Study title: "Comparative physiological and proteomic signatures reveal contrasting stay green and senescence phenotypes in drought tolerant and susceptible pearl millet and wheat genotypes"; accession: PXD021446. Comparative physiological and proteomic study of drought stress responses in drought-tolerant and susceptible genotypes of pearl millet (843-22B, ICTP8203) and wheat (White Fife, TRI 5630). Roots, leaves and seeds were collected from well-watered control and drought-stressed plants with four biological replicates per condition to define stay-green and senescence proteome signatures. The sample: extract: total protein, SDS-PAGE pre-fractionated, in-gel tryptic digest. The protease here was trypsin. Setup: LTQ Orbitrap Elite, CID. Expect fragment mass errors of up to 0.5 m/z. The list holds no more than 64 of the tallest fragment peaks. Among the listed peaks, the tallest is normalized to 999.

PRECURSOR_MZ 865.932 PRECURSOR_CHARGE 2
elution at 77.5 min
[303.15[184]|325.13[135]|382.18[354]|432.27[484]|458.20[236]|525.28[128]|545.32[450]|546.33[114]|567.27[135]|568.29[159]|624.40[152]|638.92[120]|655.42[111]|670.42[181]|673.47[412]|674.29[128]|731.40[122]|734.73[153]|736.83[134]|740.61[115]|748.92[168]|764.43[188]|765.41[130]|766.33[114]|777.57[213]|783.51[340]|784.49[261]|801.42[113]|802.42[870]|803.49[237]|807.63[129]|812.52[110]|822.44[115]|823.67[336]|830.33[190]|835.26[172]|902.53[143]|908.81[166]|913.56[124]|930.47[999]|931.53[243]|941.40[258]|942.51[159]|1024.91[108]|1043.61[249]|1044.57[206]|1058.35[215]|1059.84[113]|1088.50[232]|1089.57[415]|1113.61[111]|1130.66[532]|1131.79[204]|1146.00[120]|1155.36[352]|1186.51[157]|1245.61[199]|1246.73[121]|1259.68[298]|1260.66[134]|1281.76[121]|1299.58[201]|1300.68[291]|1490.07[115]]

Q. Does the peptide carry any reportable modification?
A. No.

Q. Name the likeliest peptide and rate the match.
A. AGLTEESLQEQIEQR - 99%

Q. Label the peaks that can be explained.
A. [(303.15, "y_2"), (325.13, "b_4-H2O"), (432.27, "y_3"), (545.32, "y_4"), (546.33, "y_4 iso1"), (655.42, "y_5-H2O"), (670.42, "b_7-H2O"), (673.47, "y_5"), (674.29, "y_5 iso1"), (783.51, "b_8-H2O"), (801.42, "b_8"), (802.42, "y_6"), (803.49, "y_6 iso1"), (930.47, "y_7"), (931.53, "y_7 iso1"), (1043.61, "y_8"), (1044.57, "y_8 iso1"), (1113.61, "y_9-NH3"), (1130.66, "y_9"), (1131.79, "y_9 iso1"), (1186.51, "b_11"), (1259.68, "y_10"), (1260.66, "y_10 iso1"), (1299.58, "b_12")]

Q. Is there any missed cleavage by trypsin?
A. Missed sites: 0.